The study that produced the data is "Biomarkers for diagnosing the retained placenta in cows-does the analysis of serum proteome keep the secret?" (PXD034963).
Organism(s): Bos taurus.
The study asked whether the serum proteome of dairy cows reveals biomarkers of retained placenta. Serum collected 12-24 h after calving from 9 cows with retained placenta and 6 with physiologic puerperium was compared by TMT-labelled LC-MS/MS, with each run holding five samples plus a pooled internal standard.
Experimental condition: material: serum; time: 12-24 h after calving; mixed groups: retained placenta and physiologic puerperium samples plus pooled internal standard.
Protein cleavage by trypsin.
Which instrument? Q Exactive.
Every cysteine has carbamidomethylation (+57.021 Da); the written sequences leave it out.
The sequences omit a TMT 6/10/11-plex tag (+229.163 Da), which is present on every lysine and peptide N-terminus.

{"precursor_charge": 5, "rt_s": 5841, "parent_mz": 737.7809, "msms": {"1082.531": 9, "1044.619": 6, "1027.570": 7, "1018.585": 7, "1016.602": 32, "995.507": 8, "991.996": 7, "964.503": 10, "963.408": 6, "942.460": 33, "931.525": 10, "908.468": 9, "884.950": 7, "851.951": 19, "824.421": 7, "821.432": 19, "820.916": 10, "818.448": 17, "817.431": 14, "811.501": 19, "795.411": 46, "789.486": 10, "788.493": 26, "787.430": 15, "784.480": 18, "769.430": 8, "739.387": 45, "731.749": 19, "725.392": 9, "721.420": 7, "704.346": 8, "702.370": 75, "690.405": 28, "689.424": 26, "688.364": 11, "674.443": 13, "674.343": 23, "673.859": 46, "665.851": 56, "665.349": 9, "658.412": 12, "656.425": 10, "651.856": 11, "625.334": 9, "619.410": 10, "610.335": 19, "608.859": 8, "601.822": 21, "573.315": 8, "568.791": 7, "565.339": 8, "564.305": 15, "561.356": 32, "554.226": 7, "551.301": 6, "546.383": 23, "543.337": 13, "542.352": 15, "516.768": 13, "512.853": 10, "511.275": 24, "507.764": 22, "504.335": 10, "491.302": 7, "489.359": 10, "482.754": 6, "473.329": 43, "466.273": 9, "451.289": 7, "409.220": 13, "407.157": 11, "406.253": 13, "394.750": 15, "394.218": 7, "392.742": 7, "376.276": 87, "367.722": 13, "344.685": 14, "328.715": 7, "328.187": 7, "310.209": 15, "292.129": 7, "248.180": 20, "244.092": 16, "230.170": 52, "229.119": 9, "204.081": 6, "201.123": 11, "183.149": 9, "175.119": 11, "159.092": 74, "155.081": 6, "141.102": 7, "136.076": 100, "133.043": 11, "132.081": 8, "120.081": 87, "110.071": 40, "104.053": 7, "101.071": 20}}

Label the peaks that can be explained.
136.076  imm(Y)
120.081  imm(F)
702.370  y11^2
159.092  imm(W)
665.851  b11^2
230.170  cleaved tag
795.411  y12^2
673.859  y10^2
739.387  b12^2
110.071  imm(H)
942.460  b15^2
511.275  y7^2
507.764  b8-H2O^2
601.822  b10^2
101.071  imm(Q)
851.951  y13^2
244.092  int(QD)
564.305  b9-H2O^2
787.430  b5
310.209  y3^2
344.685  b4^2
516.768  b8^2
367.722  y4^2
407.157  int(YQD)
201.123  int(LD-CO)
688.364  b4
175.119  y1
820.916  b13^2
619.410  y3
229.119  int(LD)
665.349  y10-NH3^2
625.334  y9^2
573.315  b9^2
292.129  int(YQ)
991.996  b16^2
568.791  y8^2
554.226  int(FYQD)
328.187  int(DVL)
884.950  b14^2
394.218  b5^2
155.081  int(GP)
551.301  b3

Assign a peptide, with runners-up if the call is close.
1) FSSHVSGTLGQFYQDVLWGPLDTADDSKR	0.99